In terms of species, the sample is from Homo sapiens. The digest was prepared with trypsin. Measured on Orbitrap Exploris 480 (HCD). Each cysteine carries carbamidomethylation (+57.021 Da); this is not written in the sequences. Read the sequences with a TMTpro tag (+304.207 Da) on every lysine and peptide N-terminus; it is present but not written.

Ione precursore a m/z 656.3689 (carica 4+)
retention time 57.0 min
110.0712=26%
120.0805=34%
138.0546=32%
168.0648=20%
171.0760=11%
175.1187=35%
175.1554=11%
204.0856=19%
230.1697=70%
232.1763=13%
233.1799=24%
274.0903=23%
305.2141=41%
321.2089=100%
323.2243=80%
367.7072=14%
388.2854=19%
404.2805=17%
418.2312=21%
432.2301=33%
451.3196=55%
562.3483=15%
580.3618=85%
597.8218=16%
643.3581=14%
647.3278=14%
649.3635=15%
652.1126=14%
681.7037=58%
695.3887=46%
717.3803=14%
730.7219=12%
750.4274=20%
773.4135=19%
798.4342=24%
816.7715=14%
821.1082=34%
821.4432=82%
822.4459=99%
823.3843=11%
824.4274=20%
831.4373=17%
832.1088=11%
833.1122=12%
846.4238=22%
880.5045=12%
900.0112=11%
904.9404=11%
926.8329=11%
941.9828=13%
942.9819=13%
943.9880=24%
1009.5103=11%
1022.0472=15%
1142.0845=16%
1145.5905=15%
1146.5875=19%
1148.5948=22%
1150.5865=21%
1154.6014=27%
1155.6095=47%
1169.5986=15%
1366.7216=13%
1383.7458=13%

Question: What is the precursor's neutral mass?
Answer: 2621.446 Da, obtained as 4 × (m/z − 1.00728).

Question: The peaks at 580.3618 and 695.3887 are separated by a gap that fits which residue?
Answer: Subtraction gives 115.0269, which matches the residue mass of asparagine (N) with deamidation (115.0269).

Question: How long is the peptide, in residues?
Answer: 15 residues.

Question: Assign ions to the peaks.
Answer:
451.3196 y1+
580.3618 y2+
695.3887 y3+
824.4274 y4+
750.4274 y8++
880.5045 y10++
367.7072 b4++
432.2301 b5++
597.8218 b8++
1366.7216 b10+
900.0112 b11++
643.3581 b12+++
1022.0472 b13++
681.7037 b13+++
562.3483 y2-H2O+
717.3803 b4-NH3+
846.4238 b5-NH3+
652.1126 prec-NH3++++
120.0805 F immonium
305.2141 intact tag

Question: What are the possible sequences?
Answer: ASRDEIFATAKEN(+0.98)EK (99%)

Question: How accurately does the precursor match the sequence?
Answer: Error -0.7 ppm vs. calculated m/z 656.3693.

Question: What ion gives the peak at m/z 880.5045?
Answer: m/z: 880.5045 | Ion: y10++ | Description: the last 10 residues (IFATAKENEK), charge 2+